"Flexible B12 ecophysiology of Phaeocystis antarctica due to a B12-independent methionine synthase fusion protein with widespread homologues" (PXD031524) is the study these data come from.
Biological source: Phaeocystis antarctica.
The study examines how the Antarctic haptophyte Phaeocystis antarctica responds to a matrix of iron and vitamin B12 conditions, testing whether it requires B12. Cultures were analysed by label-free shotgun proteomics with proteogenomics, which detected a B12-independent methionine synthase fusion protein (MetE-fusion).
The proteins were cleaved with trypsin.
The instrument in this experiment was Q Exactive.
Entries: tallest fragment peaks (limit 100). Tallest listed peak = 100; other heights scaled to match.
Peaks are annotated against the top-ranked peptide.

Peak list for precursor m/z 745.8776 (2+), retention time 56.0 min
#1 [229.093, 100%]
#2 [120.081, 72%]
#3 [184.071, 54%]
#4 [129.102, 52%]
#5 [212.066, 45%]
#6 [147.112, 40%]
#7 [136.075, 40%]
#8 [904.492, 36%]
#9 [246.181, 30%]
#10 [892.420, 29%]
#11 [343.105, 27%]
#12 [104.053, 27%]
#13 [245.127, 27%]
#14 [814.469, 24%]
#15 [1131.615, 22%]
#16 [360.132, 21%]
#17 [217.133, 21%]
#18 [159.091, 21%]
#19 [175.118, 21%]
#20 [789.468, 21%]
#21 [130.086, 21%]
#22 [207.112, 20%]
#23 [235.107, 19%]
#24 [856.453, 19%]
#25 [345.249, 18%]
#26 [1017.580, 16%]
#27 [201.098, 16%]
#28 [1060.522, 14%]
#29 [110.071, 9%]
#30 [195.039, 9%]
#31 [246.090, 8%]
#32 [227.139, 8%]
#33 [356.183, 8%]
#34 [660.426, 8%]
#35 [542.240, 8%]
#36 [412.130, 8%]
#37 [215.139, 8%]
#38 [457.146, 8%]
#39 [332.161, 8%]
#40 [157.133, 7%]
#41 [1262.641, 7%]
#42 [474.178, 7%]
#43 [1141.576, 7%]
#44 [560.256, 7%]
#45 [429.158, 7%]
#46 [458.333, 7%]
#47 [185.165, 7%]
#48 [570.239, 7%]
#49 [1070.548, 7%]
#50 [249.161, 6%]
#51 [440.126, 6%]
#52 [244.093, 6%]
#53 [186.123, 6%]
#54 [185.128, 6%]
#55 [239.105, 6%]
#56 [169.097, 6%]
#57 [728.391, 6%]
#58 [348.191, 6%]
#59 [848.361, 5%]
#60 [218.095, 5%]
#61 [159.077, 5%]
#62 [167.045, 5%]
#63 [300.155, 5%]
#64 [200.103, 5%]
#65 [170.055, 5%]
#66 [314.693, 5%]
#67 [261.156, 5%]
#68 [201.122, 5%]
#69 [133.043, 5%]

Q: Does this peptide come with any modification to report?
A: No.

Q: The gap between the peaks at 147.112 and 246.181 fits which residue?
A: Gap: 99.069 | Match: valine (V) | Residue mass: 99.068

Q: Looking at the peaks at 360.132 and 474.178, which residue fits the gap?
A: The interval measures 114.046 and matches asparagine (N), residue mass 114.043.

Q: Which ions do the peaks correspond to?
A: 104.05 is imm(M), 129.10 is y1-H2O, 130.09 is y1-NH3, 147.11 is y1, 201.10 is a2, 212.07 is b2-NH3, 215.14 is internal TL, 218.10 is internal NM-CO, 229.09 is b2, 246.09 is internal NM, 246.18 is y2, 343.11 is b3-NH3, 345.25 is y3, 360.13 is b3, 457.15 is b4-NH3, 458.33 is y4, 474.18 is b4, 570.24 is b5-NH3, 660.43 is y6, 789.47 is y7, 904.49 is y8, 1017.58 is y9, 1131.62 is y10, 1262.64 is y11

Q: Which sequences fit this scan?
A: NNMNLDETTLVVK
Est. probability: 0.99